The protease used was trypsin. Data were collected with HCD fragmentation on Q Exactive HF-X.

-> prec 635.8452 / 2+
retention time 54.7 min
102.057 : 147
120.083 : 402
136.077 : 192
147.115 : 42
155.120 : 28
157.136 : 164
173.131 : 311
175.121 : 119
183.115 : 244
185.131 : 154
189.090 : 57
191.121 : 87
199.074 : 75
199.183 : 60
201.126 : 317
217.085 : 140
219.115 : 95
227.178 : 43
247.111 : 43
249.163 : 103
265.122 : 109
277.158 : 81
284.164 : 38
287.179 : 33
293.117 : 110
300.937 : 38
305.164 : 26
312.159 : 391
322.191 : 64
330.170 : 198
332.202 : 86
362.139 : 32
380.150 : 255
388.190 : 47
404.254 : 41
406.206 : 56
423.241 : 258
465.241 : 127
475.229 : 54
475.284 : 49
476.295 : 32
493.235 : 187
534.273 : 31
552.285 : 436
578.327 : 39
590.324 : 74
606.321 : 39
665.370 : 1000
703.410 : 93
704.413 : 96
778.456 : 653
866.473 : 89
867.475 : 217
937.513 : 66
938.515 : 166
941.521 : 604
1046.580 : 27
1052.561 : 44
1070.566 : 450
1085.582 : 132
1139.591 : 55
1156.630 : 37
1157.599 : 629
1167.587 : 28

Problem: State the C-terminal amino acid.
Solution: Residue: arginine (R).

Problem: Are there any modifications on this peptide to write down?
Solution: No modification to report.

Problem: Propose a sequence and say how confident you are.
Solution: ISEYILETFR
P(correct): 99%

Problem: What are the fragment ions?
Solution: immonium E 102.057 | immonium F 120.083 | immonium Y 136.077 | a2 173.131 | y1 175.121 | b2-H2O 183.115 | internal-SE-CO 189.090 | internal-SE-H2O 199.074 | internal-IL-CO 199.183 | b2 201.126 | internal-SE 217.085 | internal-IL 227.178 | internal-YI-CO 249.163 | internal-EY-CO 265.122 | internal-YI 277.158 | internal-EY 293.117 | y2-NH3 305.164 | b3-H2O 312.159 | y2 322.191 | b3 330.170 | internal-SEY-H2O 362.139 | internal-SEY 380.150 | y3 423.241 | a4 465.241 | b4-H2O 475.229 | b4 493.235 | y4-H2O 534.273 | y4 552.285 | a5 578.327 | b5 606.321 | y5 665.370 | y6 778.456 | y7 941.521 | y8-H2O 1052.561 | y8 1070.566 | y9-H2O 1139.591 | y9 1157.599

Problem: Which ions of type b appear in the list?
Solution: b2, b3, b4 and b5.